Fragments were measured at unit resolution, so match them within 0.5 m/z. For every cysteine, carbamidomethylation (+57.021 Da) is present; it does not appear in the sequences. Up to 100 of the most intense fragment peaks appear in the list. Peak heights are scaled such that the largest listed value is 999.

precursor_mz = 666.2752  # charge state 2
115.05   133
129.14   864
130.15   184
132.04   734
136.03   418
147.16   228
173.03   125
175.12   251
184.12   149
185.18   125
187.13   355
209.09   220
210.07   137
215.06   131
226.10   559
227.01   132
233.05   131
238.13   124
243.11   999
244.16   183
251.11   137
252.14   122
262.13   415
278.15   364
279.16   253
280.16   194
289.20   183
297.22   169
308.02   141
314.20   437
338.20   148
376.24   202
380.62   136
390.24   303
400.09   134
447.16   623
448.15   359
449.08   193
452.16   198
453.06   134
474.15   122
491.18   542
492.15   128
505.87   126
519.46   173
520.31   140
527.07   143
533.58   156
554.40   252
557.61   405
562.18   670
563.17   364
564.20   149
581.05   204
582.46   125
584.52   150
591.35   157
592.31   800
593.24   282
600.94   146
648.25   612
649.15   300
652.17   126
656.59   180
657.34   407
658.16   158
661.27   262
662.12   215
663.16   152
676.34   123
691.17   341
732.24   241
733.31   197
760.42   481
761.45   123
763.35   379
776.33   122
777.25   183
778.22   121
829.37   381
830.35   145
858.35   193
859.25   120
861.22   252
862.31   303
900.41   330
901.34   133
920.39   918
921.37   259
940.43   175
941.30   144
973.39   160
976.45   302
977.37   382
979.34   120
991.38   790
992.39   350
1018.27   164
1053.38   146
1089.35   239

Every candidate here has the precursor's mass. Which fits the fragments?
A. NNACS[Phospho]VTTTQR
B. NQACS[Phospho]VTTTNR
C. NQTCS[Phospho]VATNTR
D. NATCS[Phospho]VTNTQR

NQACS[Phospho]VTTTNR, choice B. How many b and y ions does each candidate match? 1 for A, 12 for B, 7 for C and 2 for D.

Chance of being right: 99%
Identified fragments: 175.12 -> y1 | 289.20 -> y2 | 390.24 -> y3 | 491.18 -> y4 | 592.31 -> y5 | 691.17 -> y6 | 858.35 -> y7 | 1018.27 -> y8 | 1089.35 -> y9 | 243.11 -> b2 | 314.20 -> b3 | 474.15 -> b4 | 760.42 -> y7-H3PO4 | 920.39 -> y8-H3PO4 | 991.38 -> y9-H3PO4 | 226.10 -> b2-NH3 | 215.06 -> a2 | 657.34 -> prec-H2O 2+ | 492.15 -> y4 M+1 | 593.24 -> y5 M+1 | 761.45 -> y7-H3PO4 M+1 | 859.25 -> y7 M+1 | 921.37 -> y8-H3PO4 M+1 | 992.39 -> y9-H3PO4 M+1